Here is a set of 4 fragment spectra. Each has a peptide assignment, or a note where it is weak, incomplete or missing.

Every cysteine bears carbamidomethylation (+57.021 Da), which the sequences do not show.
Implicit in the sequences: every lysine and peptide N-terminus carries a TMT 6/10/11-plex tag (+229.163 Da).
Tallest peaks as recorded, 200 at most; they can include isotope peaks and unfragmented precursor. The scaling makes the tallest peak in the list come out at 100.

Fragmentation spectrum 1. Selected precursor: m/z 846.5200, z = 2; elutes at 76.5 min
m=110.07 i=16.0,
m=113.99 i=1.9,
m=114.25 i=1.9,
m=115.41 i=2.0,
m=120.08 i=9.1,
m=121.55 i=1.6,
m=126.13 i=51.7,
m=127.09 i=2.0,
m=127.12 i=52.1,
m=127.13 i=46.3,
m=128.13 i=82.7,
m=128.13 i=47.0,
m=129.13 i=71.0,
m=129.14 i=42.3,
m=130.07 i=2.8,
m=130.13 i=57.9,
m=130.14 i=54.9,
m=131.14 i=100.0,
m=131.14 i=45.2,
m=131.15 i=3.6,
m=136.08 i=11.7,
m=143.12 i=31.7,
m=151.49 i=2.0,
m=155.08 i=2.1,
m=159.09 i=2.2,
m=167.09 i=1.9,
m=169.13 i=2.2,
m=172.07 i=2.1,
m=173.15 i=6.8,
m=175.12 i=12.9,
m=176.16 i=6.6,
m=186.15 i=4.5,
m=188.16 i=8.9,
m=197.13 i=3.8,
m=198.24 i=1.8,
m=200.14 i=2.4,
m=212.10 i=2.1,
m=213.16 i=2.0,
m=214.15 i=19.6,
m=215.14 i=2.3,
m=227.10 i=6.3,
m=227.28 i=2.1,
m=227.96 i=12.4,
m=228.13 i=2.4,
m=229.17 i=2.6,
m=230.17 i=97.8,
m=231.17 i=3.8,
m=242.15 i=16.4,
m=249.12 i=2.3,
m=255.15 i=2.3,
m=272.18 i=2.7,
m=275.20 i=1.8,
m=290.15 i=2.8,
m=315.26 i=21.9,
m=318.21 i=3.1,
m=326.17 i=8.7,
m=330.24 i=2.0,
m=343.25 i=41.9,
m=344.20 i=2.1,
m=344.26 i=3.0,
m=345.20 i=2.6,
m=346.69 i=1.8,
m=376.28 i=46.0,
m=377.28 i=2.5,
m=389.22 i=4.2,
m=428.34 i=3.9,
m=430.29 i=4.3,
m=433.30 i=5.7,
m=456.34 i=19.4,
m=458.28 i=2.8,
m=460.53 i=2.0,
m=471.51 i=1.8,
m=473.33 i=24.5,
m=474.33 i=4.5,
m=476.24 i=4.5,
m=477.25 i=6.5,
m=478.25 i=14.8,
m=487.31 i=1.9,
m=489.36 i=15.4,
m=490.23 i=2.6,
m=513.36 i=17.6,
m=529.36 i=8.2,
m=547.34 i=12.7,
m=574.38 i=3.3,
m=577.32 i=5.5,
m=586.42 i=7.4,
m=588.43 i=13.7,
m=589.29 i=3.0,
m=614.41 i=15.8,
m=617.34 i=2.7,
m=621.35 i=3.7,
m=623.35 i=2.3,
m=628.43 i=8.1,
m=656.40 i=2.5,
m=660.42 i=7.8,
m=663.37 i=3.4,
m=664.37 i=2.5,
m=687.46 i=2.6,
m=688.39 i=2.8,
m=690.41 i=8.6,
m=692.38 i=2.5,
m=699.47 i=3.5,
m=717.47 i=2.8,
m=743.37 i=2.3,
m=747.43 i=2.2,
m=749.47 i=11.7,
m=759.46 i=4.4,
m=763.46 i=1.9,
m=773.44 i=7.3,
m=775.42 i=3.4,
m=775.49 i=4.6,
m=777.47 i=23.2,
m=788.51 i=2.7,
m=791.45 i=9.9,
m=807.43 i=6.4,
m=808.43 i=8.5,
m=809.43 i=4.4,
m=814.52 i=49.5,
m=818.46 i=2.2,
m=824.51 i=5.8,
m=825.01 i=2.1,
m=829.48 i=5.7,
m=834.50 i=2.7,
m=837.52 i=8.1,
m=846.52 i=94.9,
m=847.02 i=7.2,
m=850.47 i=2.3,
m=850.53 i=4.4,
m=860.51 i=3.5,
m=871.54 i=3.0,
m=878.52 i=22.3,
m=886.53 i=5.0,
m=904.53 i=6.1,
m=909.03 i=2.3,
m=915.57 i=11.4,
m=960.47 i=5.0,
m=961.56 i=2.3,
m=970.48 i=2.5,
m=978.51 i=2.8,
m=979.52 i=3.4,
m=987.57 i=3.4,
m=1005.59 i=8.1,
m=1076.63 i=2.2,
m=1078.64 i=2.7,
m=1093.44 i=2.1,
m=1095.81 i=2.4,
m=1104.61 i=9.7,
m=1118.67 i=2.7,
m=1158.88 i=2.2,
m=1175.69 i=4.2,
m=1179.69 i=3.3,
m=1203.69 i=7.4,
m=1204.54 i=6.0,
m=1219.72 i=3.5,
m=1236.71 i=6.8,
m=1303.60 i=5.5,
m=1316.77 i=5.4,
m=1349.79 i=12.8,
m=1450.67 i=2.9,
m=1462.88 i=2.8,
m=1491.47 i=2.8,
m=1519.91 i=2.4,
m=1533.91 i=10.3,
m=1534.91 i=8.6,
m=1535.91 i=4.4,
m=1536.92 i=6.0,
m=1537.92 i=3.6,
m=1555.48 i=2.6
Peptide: LLGTYTPEVIK
Estimated confidence: 0.99
Chemical formula: C74[13C]8H136N14[15N]2O21 | Precursor mass error: -1.2 ppm | Residues whose order the peaks leave open: none
Fragment assignments: 126.13: reporter ion; 127.12: reporter ion; 127.13: reporter ion; 128.13: reporter ion; 128.13: reporter ion; 129.13: reporter ion; 129.14: reporter ion; 130.13: reporter ion; 130.14: reporter ion; 131.14: reporter ion; 131.14: reporter ion; 131.15: reporter ion; 136.08: Imm-Y; 230.17: tag ion; 231.17: tag ion isotope; 315.26: a(1); 326.17: internal PEV; 343.25: b(1); 344.26: b(1) isotope; 376.28: y(1); 377.28: y(1) isotope; 428.34: a(2); 456.34: b(2); 489.36: y(2); 513.36: b(3); 586.42: a(4); 588.43: y(3); 614.41: b(4); 717.47: y(4); 749.47: a(5); 759.46: b(5)-H2O; 777.47: b(5); 814.52: y(5); 837.52: prec-H2O 2+; 846.52: prec 2+; 847.02: prec 2+ isotope; 850.53: a(6); 860.51: b(6)-H2O; 878.52: b(6); 915.57: y(6); 1078.64: y(7); 1104.61: b(8); 1175.69: a(9); 1179.69: y(8); 1203.69: b(9); 1236.71: y(9); 1316.77: b(10); 1349.79: y(10)

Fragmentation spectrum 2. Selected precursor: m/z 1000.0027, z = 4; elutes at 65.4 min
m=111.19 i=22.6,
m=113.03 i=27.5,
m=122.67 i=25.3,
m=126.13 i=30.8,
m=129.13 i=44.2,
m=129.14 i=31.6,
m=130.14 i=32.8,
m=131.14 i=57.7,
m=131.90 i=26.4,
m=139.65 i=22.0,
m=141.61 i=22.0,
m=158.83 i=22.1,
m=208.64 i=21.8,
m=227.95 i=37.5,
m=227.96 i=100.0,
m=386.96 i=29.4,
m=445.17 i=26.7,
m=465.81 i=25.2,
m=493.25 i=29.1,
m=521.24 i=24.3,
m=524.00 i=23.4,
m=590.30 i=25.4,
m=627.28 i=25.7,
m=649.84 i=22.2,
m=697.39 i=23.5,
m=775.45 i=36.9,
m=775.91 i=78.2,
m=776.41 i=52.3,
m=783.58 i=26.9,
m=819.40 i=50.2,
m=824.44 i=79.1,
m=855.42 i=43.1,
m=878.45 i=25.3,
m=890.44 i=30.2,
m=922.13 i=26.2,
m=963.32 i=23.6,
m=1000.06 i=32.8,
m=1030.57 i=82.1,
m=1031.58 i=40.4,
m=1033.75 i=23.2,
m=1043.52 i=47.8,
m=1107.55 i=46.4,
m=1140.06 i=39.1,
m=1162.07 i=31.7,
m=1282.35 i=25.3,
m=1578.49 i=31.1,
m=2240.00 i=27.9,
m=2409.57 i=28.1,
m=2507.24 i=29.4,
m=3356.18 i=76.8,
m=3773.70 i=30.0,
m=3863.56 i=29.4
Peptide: DYEM(ox)DSVRPSIVAAQQNQAPPPYYPASGLDNK picked at isotope +1
Estimated confidence: 0.40
Could also be: DYEM(ox)DSVRPSIVAAQQN(deam)QAPPPYYPASGLDNK (0.10); something unlisted (0.50)
Fragment assignments under the best match: 126.13: reporter ion; 129.13: reporter ion; 129.14: reporter ion; 130.14: reporter ion; 131.14: reporter ion; 521.24: internal PPYY; 775.45: y(5); 775.91: y(12) 2+; 776.41: y(12) 2+ isotope; 819.40: b(12) 2+; 824.44: y(13) 2+; 890.44: b(14) 2+; 1030.57: y(8); 1031.58: y(8) isotope

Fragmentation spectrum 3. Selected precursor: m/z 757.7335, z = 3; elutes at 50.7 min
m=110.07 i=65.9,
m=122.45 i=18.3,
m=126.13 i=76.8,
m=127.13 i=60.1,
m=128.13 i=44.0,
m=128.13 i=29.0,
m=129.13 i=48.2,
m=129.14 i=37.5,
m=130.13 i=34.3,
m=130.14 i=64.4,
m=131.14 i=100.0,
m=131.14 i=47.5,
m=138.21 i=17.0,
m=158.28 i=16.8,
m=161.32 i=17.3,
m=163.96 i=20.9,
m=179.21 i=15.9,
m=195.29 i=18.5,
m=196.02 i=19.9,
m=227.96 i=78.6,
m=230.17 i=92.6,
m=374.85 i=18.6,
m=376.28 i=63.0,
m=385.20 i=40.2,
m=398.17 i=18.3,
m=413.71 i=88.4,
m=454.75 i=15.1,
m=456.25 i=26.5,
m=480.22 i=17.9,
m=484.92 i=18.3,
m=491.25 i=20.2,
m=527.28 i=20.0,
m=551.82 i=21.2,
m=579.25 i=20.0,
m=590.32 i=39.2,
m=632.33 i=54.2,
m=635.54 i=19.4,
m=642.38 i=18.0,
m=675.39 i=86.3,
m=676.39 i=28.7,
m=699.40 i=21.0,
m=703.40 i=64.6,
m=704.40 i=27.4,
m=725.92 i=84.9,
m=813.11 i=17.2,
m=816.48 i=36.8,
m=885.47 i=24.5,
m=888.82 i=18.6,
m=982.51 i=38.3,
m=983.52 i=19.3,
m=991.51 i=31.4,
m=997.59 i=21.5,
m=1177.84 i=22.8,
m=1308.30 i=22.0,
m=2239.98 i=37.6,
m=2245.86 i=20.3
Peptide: CTVILSGQEAPGEGEHK picked at isotope +1
Estimated confidence: 0.99
Chemical formula: C91[13C]8H162N24[15N]2O32S | Residues whose order the peaks leave open: C1-T2, S6-E9, G12-E13, E15-H16
Fragment assignments: 110.07: Imm-H; 126.13: reporter ion; 127.13: reporter ion; 128.13: reporter ion; 128.13: reporter ion; 129.13: reporter ion; 129.14: reporter ion; 130.13: reporter ion; 130.14: reporter ion; 131.14: reporter ion; 131.14: reporter ion; 230.17: tag ion; 376.28: y(1); 491.25: b(2); 527.28: y(8) 2+; 590.32: b(3); 642.38: y(3); 699.40: y(4); 703.40: b(4); 704.40: b(4) isotope; 816.48: b(5); 885.47: y(6); 982.51: y(7); 983.52: y(7) isotope

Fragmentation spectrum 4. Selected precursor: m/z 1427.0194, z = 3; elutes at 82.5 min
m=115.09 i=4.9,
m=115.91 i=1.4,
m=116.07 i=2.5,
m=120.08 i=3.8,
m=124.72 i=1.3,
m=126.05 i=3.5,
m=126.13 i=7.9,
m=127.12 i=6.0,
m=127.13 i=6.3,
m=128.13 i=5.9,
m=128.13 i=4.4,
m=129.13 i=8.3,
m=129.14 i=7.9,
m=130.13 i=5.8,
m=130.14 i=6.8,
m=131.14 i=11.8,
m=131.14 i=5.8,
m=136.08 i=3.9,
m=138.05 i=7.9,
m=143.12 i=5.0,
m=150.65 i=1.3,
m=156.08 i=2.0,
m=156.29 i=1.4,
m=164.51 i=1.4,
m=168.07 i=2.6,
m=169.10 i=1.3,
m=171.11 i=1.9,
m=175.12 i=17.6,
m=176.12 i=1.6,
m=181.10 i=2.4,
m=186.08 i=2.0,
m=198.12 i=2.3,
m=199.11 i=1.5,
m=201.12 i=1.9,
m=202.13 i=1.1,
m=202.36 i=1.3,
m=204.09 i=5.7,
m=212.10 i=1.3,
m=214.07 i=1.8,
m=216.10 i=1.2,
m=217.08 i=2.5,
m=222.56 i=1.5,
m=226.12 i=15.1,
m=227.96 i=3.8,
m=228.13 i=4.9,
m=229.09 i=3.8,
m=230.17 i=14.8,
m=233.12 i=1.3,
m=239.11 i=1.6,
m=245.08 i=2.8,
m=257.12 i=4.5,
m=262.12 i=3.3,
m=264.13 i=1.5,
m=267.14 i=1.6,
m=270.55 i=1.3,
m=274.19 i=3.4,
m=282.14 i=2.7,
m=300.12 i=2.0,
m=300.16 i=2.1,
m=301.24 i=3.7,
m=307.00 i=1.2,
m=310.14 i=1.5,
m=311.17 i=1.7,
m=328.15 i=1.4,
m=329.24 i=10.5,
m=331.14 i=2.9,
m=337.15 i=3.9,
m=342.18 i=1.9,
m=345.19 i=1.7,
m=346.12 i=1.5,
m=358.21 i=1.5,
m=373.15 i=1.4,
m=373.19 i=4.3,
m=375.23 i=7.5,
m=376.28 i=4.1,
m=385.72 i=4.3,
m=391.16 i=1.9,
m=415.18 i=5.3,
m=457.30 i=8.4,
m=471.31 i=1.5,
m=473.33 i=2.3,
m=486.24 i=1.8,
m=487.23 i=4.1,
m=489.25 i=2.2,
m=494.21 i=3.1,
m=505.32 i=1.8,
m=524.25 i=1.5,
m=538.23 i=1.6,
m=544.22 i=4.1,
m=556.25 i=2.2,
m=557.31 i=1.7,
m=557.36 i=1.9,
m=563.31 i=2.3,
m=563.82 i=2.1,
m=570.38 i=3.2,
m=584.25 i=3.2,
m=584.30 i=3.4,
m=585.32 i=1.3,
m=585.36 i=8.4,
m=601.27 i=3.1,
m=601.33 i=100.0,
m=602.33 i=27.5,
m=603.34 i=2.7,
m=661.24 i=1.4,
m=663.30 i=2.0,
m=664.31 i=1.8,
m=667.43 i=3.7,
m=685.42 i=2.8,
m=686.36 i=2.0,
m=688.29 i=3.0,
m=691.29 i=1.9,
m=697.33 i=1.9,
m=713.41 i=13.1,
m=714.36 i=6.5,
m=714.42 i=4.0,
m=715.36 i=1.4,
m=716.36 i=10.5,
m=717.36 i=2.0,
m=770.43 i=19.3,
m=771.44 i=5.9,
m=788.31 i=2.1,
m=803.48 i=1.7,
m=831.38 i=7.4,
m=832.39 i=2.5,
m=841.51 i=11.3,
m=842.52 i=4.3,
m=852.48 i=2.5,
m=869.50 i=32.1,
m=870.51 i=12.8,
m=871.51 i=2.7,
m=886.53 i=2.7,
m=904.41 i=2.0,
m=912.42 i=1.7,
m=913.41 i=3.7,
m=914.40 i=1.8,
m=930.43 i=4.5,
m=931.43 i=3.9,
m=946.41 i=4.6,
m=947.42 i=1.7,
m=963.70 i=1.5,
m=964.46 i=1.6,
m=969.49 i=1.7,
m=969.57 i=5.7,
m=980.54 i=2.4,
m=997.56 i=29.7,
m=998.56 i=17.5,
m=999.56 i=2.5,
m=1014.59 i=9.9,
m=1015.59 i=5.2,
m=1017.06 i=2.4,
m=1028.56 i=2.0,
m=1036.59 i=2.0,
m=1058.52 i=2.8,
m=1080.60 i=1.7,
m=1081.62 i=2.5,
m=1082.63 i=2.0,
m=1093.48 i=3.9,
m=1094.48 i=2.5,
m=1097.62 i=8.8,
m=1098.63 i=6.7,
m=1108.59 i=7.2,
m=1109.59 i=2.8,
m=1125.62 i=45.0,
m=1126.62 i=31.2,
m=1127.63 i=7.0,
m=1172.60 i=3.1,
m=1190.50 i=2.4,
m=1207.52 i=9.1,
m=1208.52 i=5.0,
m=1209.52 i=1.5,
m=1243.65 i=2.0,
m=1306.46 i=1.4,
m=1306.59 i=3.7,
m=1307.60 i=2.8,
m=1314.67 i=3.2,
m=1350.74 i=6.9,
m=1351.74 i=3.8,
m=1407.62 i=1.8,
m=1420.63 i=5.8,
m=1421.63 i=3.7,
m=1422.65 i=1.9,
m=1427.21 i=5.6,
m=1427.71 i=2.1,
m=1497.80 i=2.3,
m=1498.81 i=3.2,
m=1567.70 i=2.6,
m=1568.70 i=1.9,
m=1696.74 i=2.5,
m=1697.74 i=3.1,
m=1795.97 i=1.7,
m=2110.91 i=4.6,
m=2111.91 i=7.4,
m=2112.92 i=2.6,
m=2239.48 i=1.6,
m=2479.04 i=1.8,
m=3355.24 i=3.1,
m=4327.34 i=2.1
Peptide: VQQQGVQQPQFNNLTDIPTTDEFNVNFDDDPETVR picked at isotope +1
Estimated confidence: 0.90
Chemical formula: C182[13C]4H282N49[15N]O66 | Residues whose order the peaks leave open: P9-Q10, N12-I17, P18-D21, P31-E32
Fragment assignments: 120.08: Imm-F; 126.13: reporter ion; 127.12: reporter ion; 127.13: reporter ion; 128.13: reporter ion; 128.13: reporter ion; 129.13: reporter ion; 129.14: reporter ion; 130.13: reporter ion; 130.14: reporter ion; 131.14: reporter ion; 131.14: reporter ion; 171.11: internal PT-CO; 175.12: y(1); 176.12: y(1) isotope; 181.10: internal PT-H2O; 198.12: internal QP-CO; 199.11: internal PT; 201.12: internal TV; 217.08: internal TD; 226.12: internal QP; 228.13: internal VQ; 229.09: internal NN; 230.17: tag ion; 245.08: internal DE; 257.12: internal QQ; 262.12: internal FN; 274.19: y(2); 282.14: internal PTT-H2O; 300.16: internal PTT; 301.24: a(1); 310.14: internal PET-H2O; 328.15: internal PET; 329.24: b(1); 342.18: internal NNL; 346.12: internal TDE; 358.21: y(3)-NH3; 373.15: internal EFN-H2O; 373.19: internal PQF; 375.23: y(3); 391.16: internal EFN; 415.18: internal PTTD; 457.30: b(2); 487.23: internal PQFN; 489.25: internal FNNL; 544.22: internal PTTDE; 557.36: a(3); 584.30: y(5)-NH3; 585.36: b(3); 601.27: internal PQFNN; 601.33: y(5); 602.33: y(5) isotope; 603.34: y(5) 2nd isotope; 685.42: a(4); 691.29: internal PTTDEF; 713.41: b(4); 714.36: internal PQFNNL; 714.42: b(4) isotope; 715.36: internal PQFNNL isotope; 716.36: y(6); 717.36: y(6) isotope; 770.43: b(5); 771.44: b(5) isotope; 831.38: y(7); 832.39: y(7) isotope; 841.51: a(6); 842.52: a(6) isotope; 852.48: b(6)-NH3; 869.50: b(6); 870.51: b(6) isotope; 871.51: b(6) 2nd isotope; 946.41: y(8); 947.42: y(8) isotope; 969.57: a(7); 980.54: b(7)-NH3; 997.56: b(7); 998.56: b(7) isotope; 999.56: b(7) 2nd isotope; 1093.48: y(9); 1094.48: y(9) isotope; 1097.62: a(8); 1098.63: a(8) isotope; 1108.59: b(8)-NH3; 1109.59: b(8)-NH3 isotope; 1125.62: b(8); 1126.62: b(8) isotope; 1127.63: b(8) 2nd isotope; 1190.50: y(10)-NH3; 1207.52: y(10); 1208.52: y(10) isotope; 1209.52: y(10) 2nd isotope; 1306.59: y(11); 1307.60: y(11) isotope; 1350.74: b(10); 1351.74: b(10) isotope; 1420.63: y(12); 1421.63: y(12) isotope; 1422.65: y(12) 2nd isotope; 1497.80: b(11); 1498.81: b(11) isotope; 1567.70: y(13); 1568.70: y(13) isotope; 1696.74: y(14); 1697.74: y(14) isotope; 2110.91: y(18); 2111.91: y(18) isotope; 2112.92: y(18) 2nd isotope

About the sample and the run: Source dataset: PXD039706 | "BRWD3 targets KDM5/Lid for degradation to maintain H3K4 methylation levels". The sample derives from Drosophila melanogaster. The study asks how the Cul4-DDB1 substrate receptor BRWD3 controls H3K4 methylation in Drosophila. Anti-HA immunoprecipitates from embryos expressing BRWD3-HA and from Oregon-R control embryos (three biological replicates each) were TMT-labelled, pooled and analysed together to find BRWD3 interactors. Sample conditions: material: embryos; time: 18-24 h after egg laying; extract: anti-HA immunoprecipitation; mixed conditions: BRWD3-HA IP and Oregon-R control IP, 3 replicates each. Digest: trypsin. The spectra come from Orbitrap Fusion, and fragmentation was by HCD.